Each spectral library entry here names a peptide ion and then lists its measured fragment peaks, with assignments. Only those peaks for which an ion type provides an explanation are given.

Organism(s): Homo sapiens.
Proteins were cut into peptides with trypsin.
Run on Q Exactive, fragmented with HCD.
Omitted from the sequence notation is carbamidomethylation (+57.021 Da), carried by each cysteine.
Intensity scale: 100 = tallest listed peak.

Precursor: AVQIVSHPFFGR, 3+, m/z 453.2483
m/z 110.071 (34) imm. H
m/z 120.080 (100) imm. F
m/z 143.117 (36) a2
m/z 158.092 (5) y1-NH3
m/z 171.113 (11) b2
m/z 175.118 (15) y1
m/z 214.154 (9) int. QI-CO
m/z 217.134 (4) int. PF-CO
m/z 225.098 (5) int. SH
m/z 242.148 (4) int. QI
m/z 245.127 (5) int. PF
m/z 299.170 (4) b3
m/z 379.206 (3) y3
m/z 424.213 (5) y7 2+
m/z 473.745 (9) y8 2+
m/z 530.288 (10) y9 2+
m/z 585.314 (5) y10-H2O 2+
m/z 585.805 (13) y10-NH3 2+
m/z 594.317 (15) y10 2+
m/z 623.327 (25) y5
m/z 760.377 (4) y6
m/z 847.416 (7) y7
m/z 946.489 (5) y8
P(correct): 99%

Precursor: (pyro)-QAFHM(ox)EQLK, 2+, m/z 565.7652
m/z 110.071 (100) imm. H
m/z 120.080 (54) imm. F
m/z 129.102 (65) y1-H2O
m/z 130.086 (42) y1-NH3
m/z 147.112 (47) y1
m/z 155.081 (14) a2
m/z 257.138 (6) int. FH-CO
m/z 260.196 (12) y2
m/z 285.134 (4) int. FH
m/z 369.199 (12) y6-CH4SO 2+
m/z 371.229 (5) y3-NH3
m/z 388.252 (4) y3
m/z 401.198 (11) y6 2+
m/z 439.206 (35) a4
m/z 467.202 (38) b4
m/z 474.732 (4) y7 2+
m/z 517.300 (7) y4
m/z 533.767 (61) parent-CH4SO 2+
m/z 550.239 (15) b5-CH4SO
m/z 600.331 (15) y5-CH4SO
m/z 614.234 (8) b5
m/z 664.331 (11) y5
m/z 679.275 (8) b6-CH4SO
m/z 743.275 (9) b6
m/z 807.342 (14) b7-CH4SO
m/z 871.336 (14) b7
m/z 984.414 (5) b8
P(correct): 99%